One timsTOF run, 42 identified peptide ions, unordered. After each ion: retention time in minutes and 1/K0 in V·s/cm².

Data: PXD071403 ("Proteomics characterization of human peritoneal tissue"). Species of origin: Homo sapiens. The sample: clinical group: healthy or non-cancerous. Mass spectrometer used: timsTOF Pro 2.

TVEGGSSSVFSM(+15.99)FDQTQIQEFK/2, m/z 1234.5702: 66.0 min, 1/K0 1.255
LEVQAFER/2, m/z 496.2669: 32.9 min, 1/K0 0.832
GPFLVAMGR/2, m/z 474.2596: 46.8 min, 1/K0 0.825
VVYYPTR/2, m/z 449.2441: 17.4 min, 1/K0 0.802
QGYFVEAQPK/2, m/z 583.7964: 24.8 min, 1/K0 0.917
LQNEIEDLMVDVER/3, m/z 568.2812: 73.9 min, 1/K0 0.851
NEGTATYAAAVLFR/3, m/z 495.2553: 60.0 min, 1/K0 0.828
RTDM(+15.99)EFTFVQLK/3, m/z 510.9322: 46.7 min, 1/K0 0.822
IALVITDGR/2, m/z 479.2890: 36.6 min, 1/K0 0.829
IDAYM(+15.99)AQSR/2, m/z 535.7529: 9.4 min, 1/K0 0.835
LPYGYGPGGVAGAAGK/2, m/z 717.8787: 32.9 min, 1/K0 0.989
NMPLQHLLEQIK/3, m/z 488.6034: 65.3 min, 1/K0 0.796
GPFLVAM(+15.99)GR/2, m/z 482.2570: 28.9 min, 1/K0 0.823
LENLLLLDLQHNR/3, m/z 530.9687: 62.2 min, 1/K0 0.836
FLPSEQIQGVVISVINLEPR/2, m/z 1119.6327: 86.2 min, 1/K0 1.229
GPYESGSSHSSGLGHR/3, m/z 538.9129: 5.7 min, 1/K0 0.841
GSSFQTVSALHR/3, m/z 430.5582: 21.6 min, 1/K0 0.735
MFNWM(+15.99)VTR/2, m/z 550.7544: 48.4 min, 1/K0 0.858
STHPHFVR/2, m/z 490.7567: 4.5 min, 1/K0 0.832
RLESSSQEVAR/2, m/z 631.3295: 5.3 min, 1/K0 0.959
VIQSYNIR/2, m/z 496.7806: 19.7 min, 1/K0 0.832
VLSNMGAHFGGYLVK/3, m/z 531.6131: 46.3 min, 1/K0 0.825
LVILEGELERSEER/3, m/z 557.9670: 45.7 min, 1/K0 0.825
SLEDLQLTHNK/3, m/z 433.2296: 26.7 min, 1/K0 0.781
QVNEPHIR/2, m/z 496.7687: 7.4 min, 1/K0 0.846
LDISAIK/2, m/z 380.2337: 34.4 min, 1/K0 0.733
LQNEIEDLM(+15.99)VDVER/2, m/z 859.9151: 57.3 min, 1/K0 1.057
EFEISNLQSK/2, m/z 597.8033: 38.4 min, 1/K0 0.903
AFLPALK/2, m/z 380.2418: 43.5 min, 1/K0 0.752
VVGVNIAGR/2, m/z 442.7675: 22.1 min, 1/K0 0.800
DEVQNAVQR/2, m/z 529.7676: 10.7 min, 1/K0 0.850
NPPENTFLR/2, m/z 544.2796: 27.1 min, 1/K0 0.877
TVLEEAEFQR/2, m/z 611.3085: 35.3 min, 1/K0 0.916
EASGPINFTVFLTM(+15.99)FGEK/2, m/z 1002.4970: 85.6 min, 1/K0 1.165
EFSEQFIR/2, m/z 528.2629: 39.4 min, 1/K0 0.864
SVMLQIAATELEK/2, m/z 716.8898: 63.0 min, 1/K0 1.034
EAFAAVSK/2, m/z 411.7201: 13.2 min, 1/K0 0.755
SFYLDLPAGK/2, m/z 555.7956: 46.9 min, 1/K0 0.902
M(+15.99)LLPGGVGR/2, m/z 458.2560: 26.4 min, 1/K0 0.790
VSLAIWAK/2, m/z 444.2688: 25.2 min, 1/K0 0.800
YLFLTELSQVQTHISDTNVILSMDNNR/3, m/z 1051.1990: 82.3 min, 1/K0 1.082
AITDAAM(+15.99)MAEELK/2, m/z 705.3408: 50.5 min, 1/K0 0.979